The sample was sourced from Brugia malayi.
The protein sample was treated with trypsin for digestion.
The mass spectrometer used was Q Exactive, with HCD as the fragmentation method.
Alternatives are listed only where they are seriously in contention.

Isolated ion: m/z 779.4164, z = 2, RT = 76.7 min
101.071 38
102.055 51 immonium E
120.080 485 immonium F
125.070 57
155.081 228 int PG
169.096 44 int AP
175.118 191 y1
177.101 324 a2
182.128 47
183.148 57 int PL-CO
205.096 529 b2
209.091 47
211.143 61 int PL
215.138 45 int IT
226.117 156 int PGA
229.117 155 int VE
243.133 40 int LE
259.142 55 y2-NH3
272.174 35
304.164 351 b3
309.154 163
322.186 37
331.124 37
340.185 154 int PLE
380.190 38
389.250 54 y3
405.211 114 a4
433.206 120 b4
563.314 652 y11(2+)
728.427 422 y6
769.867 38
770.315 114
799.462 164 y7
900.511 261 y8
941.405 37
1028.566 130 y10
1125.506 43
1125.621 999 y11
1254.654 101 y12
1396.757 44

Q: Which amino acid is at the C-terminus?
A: R (arginine).

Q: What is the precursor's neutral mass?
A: 1556.818 Da, from (m/z − 1.00728) × 2.

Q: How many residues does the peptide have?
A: It has 15 residues.

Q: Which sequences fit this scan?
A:
1. GFVEPGATAPLEITR - 99%

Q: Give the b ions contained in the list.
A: b2, b3 and b4.

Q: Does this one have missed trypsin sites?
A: Zero.